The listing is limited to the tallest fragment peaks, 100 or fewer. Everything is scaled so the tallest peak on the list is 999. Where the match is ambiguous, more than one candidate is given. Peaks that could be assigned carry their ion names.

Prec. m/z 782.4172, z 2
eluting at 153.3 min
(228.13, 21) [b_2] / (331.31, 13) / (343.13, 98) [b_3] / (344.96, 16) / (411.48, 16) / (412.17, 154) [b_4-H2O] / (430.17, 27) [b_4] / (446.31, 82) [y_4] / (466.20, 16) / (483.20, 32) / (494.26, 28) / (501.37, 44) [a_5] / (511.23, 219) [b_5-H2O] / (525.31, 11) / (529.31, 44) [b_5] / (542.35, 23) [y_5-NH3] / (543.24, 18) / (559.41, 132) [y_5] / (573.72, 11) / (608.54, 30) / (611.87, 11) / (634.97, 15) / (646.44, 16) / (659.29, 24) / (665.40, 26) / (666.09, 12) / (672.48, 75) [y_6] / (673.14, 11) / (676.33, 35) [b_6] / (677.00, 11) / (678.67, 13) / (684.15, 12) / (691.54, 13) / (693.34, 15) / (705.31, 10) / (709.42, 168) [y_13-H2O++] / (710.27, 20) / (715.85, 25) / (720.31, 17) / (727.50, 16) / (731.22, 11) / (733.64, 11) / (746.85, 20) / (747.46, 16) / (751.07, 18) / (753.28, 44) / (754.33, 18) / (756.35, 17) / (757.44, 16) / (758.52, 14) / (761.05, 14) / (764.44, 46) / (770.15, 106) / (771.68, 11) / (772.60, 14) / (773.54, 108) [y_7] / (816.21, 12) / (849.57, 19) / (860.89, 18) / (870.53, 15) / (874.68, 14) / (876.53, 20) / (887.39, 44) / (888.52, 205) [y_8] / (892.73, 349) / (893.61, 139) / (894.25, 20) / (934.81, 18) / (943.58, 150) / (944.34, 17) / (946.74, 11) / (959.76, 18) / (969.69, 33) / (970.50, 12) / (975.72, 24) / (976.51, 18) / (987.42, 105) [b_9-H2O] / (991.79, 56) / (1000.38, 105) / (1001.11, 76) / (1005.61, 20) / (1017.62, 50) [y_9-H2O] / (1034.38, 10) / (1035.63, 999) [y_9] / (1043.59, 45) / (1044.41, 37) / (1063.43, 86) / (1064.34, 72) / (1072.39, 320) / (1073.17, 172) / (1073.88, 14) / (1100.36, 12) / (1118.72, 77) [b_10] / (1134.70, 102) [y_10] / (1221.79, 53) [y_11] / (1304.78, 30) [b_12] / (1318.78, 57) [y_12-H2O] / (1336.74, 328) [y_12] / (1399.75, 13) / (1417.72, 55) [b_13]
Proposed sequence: (cam)-AVDSVFDTILDALK
Chance of being right: 0.55

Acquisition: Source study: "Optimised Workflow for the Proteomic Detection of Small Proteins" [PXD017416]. Organism: Bacillus subtilis subsp. subtilis str. 168. Cells sonicated; optional small-protein enrichment on 8.5 nm pore styrene-divinylbenzene resin; TCEP/iodoacetamide; digestion with trypsin, Lys-C or Arg-C (RapiGest in main experiment); C18 tips; nanoLC C18 20 cm; top20 CID on Orbitrap Elite or top10 HCD on Q Exactive. The protease used was trypsin. Fragmentation used: CID. Fragments were measured at unit resolution, so match them within 0.5 m/z.